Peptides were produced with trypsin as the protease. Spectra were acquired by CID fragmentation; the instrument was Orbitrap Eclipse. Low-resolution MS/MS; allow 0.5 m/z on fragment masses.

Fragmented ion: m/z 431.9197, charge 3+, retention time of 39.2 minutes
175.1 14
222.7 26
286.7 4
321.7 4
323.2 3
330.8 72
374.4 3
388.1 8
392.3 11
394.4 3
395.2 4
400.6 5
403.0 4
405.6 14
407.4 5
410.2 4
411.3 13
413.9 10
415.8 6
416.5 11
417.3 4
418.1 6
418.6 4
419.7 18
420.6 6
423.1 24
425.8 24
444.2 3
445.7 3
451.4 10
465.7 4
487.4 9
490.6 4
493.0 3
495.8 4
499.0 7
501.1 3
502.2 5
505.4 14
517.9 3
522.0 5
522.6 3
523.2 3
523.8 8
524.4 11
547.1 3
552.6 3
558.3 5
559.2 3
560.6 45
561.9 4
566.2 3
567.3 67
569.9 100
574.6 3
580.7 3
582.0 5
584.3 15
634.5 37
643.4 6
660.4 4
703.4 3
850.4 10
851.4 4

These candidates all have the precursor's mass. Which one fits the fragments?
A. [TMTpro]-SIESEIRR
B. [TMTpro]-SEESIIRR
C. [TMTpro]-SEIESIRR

The answer is A. In terms of matched b and y ions, the counts are 13 for A, 9 for B and 10 for C.

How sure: near certain
Explained peaks: 175.1 [y1]; 222.7 [y3++]; 330.8 [y5++]; 392.3 [b1]; 395.2 [y6++]; 425.8 [b5++]; 444.2 [y3]; 487.4 [b2-H2O]; 505.4 [b2]; 560.6 [b7++]; 634.5 [b3]; 660.4 [y5]; 850.4 [b5]; 851.4 [b5 isotope]